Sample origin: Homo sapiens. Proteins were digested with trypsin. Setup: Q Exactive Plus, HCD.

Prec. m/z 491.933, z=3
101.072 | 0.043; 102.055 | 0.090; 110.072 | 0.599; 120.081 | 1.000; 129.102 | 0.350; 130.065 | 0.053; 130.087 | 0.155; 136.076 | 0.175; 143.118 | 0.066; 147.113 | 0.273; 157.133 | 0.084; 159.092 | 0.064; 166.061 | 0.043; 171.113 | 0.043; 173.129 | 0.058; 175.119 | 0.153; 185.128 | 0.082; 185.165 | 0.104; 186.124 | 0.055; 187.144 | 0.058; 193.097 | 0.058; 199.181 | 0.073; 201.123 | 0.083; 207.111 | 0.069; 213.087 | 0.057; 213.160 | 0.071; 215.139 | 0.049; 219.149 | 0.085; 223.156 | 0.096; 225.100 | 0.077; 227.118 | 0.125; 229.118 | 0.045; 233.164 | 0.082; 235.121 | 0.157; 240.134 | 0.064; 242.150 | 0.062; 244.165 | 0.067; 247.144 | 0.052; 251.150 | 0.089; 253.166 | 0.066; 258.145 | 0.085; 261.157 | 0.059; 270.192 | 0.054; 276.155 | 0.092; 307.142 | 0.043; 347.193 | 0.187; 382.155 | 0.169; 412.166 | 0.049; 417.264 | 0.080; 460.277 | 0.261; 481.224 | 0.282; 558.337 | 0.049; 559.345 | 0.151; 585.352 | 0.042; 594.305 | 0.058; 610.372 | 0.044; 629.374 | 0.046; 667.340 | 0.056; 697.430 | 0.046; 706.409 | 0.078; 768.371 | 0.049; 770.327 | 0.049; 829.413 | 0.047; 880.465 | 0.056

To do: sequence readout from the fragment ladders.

The precursor ion at m/z 491.933 carries charge 3+, so its neutral mass is 1472.777 Da.

Beginning at water plus a proton (19.018), read the y ions from the C-terminus:
y1 147.113: +128.095 = K
y2 276.155: +129.042 = E
y3 347.193: +71.038 = A
y4 460.277: +113.084 = L/I
y5 559.345: +99.068 = V
y6 706.409: +147.064 = F
Beyond the last y ion, up to the whole peptide (MH+): 767.38 = a gap, not read here

b series, read from the N-terminus, starting from a proton (1.007):
b2 235.121: +234.114 = maybe A + Y, or F + S, or H + P; order not shown
b3 382.155: +147.034 = M(+15.99)
b4 481.224: +99.069 = V
b5 594.305: +113.081 = L/I
b7 768.371: +174.066 = possibly S + S

The steps fix {234.114}M[Oxidation]VL{174.066}FVLAEK, where a mass stands for residues that they leave open. L stands for leucine or isoleucine, which have the same mass.

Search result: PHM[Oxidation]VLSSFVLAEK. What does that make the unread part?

PH accounts for the 234.114 gap (calc. 234.112).
SS accounts for the 174.066 gap (calc. 174.064).
The peptide's calculated mass is 1472.770 Da.

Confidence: secure, 99%
Peak labels: {"imm. E": 102.055, "imm. H": 110.072, "imm. F": 120.081, "y1-H2O": 129.102, "y1-NH3": 130.087, "y1": 147.113, "internal-LA-CO": 157.133, "internal-LS-CO": 173.129, "internal-LA": 185.128, "internal-VL-CO": 185.165, "internal-LS": 201.123, "internal-VL": 213.160, "internal-FV-CO": 219.149, "b2": 235.121, "internal-FV": 247.144, "y2-H2O": 258.145, "y2": 276.155, "y3": 347.193, "b3": 382.155, "y4": 460.277, "b4": 481.224, "y5": 559.345, "b5": 594.305, "y6": 706.409, "b7": 768.371}